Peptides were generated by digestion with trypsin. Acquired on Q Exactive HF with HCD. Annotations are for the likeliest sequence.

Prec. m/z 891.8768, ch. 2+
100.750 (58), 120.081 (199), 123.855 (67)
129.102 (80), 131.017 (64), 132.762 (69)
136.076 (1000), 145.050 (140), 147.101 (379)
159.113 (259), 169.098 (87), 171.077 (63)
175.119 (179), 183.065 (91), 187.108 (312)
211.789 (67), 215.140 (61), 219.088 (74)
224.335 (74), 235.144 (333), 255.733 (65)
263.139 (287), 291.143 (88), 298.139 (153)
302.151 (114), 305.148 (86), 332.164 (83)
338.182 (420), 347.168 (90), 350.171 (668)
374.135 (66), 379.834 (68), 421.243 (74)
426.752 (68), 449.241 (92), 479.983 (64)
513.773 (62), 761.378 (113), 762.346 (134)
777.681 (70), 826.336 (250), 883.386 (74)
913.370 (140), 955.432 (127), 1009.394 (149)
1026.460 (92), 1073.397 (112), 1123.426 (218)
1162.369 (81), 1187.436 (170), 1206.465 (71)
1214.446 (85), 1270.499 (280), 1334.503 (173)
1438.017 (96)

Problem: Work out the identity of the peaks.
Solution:
175.119,y1
338.182,y2
826.336,y6
913.370,y7
1073.397,y8
1187.436,y9
1334.503,y10
187.108,b2
350.171,b3
449.241,b4
762.346,y6-CH4SO
169.098,b2-H2O
332.164,b3-H2O
159.113,a2
421.243,a4
235.144,VY-CO internal
263.139,VY internal
374.135,PEM[+15.9949] internal
120.081,immonium F
136.076,immonium Y

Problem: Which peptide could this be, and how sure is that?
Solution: SVYVFNC[+57.0215]SPEM[+15.9949]DYR
How sure: 99%

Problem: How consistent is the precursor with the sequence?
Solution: m/z calculated: 891.8767. Resulting error: +0.1 ppm.

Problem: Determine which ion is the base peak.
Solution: The identity of the m/z 136.076 peak is immonium Y: the immonium ion of tyrosine.

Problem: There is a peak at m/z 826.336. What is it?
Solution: The m/z 826.336 peak is y6, meaning the last 6 residues (PEMDYR), charge 1+.